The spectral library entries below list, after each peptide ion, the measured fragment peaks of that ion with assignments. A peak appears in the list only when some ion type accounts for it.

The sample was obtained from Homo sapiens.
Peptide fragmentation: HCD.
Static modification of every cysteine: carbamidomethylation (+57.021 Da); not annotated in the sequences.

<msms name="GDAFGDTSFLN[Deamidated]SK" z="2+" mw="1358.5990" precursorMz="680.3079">
<mz>120.0810 129.1024 130.0862 147.1125 173.0557 191.1178 199.0709 216.0985 217.0812 219.1128 234.1447 244.0927 349.1713 462.2570 696.3542 797.3995 912.4305 951.4365 969.4507 1116.5199</mz>
<intensity>100 26 10 16 22 25 9 18 11 10 40 62 47 16 13 18 16 10 67 15</intensity>
<annotation>"immonium F" "y1-H2O" "y1-NH3" "y1" "b2" "internal AF-CO" "internal DT-H2O" "a3" "internal DT" "internal AF" "y2" "b3" "y3" "y4" "y6" "y7" "y8" "y9-H2O" "y9" "y10"</annotation>
</msms>
Confidence: confident, 99%